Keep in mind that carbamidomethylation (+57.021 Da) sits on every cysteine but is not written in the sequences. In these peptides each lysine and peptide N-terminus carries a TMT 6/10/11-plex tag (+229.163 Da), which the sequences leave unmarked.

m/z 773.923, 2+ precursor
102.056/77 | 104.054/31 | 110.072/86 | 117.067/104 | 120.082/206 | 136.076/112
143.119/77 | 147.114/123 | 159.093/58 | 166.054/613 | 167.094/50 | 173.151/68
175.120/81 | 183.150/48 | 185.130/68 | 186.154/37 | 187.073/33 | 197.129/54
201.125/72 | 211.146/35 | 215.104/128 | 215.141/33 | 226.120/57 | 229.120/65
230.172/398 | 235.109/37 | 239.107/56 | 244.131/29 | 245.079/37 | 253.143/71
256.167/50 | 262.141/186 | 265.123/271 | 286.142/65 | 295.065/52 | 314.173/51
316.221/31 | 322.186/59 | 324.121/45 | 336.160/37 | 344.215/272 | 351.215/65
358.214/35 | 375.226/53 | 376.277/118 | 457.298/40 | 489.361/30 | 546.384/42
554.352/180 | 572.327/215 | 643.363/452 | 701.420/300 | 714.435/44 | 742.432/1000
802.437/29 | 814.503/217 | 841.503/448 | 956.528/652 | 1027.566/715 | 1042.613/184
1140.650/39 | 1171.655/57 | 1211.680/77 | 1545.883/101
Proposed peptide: NIDAVVDAIAAVM[Oxidation] (99%)
Mods: oxidation on M13 | Source protein: Aminotransferase (tyrB1, Q0KCH9) | Taxon: Cupriavidus necator | Order taken from the database: none
Identified fragments: [(742.432, "b5"), (1027.566, "b8"), (956.528, "b7"), (166.054, "y1"), (643.363, "b4"), (841.503, "b6"), (230.172, "whole tag"), (344.215, "b1"), (265.123, "y2"), (572.327, "b3"), (215.104, "internal VD"), (1211.680, "b10"), (102.056, "y1-CH4SO"), (201.125, "y2-CH4SO"), (185.130, "internal AI"), (286.142, "internal DAV"), (229.120, "internal ID"), (314.173, "internal VVD"), (256.167, "internal AIA"), (714.435, "a5"), (457.298, "b2"), (1140.650, "b9"), (336.160, "y3"), (187.073, "internal DA"), (316.221, "a1"), (104.054, "Imm-M")]

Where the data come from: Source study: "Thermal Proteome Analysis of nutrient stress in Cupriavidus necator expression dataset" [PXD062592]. This one is from Cupriavidus necator H16. Peptides were generated by digestion with trypsin. The peptides were measured on Q Exactive. Charge deconvolution was applied to those fragments whose charge was readable.